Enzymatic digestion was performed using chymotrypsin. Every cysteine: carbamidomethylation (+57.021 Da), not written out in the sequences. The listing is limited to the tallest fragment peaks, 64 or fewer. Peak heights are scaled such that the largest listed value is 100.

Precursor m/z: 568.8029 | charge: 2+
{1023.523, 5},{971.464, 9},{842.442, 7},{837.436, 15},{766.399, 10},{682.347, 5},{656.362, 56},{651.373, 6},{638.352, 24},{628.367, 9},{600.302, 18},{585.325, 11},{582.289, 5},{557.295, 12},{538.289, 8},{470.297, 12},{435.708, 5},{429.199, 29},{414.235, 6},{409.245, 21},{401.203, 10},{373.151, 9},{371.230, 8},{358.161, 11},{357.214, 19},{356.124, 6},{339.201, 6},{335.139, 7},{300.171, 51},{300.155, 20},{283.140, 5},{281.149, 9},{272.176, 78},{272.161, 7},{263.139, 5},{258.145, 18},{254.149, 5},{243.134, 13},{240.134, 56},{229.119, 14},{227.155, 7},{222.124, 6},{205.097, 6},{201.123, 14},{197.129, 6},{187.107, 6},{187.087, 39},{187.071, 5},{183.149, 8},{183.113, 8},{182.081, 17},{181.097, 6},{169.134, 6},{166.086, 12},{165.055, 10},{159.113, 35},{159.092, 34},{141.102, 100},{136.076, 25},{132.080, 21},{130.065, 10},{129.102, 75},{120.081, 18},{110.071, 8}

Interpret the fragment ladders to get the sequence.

Precursor m/z 568.8029 at 2+ works out to 1135.591 Da neutral mass.

y ladder, read from the C-terminal end, beginning with water plus a proton (19.018):
y1 182.081: +163.063 = Y
y2 281.149: +99.068 = V
y3 409.245: +128.096 = K
y4 538.289: +129.044 = E
y5 651.373: +113.084 = L/I
y6 766.399: +115.026 = D
y7 837.436: +71.037 = A
y8 1023.523: +186.087 = W
Step from the final y ion to the whole peptide (MH+): 113.08 = L/I

The spectrum matches LWADIEKVY, whose calculated mass is 1135.591 Da. The mass differences alone cannot distinguish L from I.

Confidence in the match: confident
Peak labels: 136.076 = immonium Y, 159.092 = immonium W, 182.081 = y(1), 263.139 = y(2)-H2O, 272.176 = a(2), 281.149 = y(2), 300.155 = int ADI, 300.171 = b(2), 339.201 = int EKV-H2O, 357.214 = int EKV, 358.161 = int DIE, 371.230 = int IEK, 373.151 = int WAD, 409.245 = y(3), 429.199 = int ADIE, 470.297 = int IEKV, 538.289 = y(4), 651.373 = y(5), 766.399 = y(6), 837.436 = y(7), 1023.523 = y(8)